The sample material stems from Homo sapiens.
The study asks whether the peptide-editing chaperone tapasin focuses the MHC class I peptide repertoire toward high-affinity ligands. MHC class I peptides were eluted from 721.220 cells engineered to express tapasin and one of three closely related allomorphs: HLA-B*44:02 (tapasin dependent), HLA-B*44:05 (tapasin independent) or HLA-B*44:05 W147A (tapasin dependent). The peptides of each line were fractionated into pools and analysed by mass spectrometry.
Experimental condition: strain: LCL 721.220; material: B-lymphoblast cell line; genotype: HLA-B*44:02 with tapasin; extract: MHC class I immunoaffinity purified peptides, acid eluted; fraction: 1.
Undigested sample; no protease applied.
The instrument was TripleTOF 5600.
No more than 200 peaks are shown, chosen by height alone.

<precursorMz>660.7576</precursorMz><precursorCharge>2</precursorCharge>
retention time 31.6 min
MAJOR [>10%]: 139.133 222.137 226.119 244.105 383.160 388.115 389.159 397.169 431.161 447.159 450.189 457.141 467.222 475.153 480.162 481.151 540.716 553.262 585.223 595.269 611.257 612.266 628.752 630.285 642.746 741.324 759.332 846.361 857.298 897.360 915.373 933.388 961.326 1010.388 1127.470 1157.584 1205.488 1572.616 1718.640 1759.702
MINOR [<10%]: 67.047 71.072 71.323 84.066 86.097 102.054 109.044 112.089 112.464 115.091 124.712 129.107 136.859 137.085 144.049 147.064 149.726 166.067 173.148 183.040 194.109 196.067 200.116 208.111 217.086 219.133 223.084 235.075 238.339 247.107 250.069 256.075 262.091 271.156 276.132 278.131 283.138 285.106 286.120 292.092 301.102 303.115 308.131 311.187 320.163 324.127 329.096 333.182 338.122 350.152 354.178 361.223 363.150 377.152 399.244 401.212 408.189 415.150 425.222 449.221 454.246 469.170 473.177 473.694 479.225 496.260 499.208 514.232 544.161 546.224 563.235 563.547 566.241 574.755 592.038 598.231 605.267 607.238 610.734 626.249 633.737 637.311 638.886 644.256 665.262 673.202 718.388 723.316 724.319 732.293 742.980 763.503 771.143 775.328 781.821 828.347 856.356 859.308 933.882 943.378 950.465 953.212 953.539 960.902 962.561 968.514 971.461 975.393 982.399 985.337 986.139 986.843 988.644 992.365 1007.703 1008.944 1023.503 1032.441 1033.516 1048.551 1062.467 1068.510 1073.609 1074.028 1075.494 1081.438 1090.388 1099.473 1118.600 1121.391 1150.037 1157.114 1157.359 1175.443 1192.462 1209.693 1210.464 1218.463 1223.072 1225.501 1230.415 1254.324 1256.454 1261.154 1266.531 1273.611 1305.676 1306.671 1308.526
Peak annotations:
467.22 → y3
630.29 → y4
759.33 → y5
846.36 → y6
933.39 → y7
540.72 → y8++
388.12 → b3
475.15 → b4
1010.39 → b8
450.19 → y3-NH3
612.27 → y4-H2O
741.32 → y5-H2O
828.35 → y6-H2O
915.37 → y7-H2O
457.14 → b4-H2O
544.16 → b5-H2O
673.20 → b6-H2O
992.37 → b8-H2O
628.75 → prec-CH4SO++
235.08 → internal M[Oxidation]S
102.05 → imm(E)
First choice: [Gln->pyro-Glu]-QEM[Oxidation]SSEYREY
Confidence in the match: 99%
Other possibilities: none
Modified residues: cyclisation to pyroglutamate on the N-terminus and oxidation on M3
Formula: C55H77N13O23S
Calculated monoisotopic mass: 1319.4976 Da
Bonds covered: 7 of 9
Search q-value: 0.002
Source protein: Ethanolamine-phosphate cytidylyltransferase (PCYT2, Q99447)
Location: 164-173
Precursor neutral mass: 1319.501 Da
Residues whose order the peaks leave open: Q1-E2, E9-Y10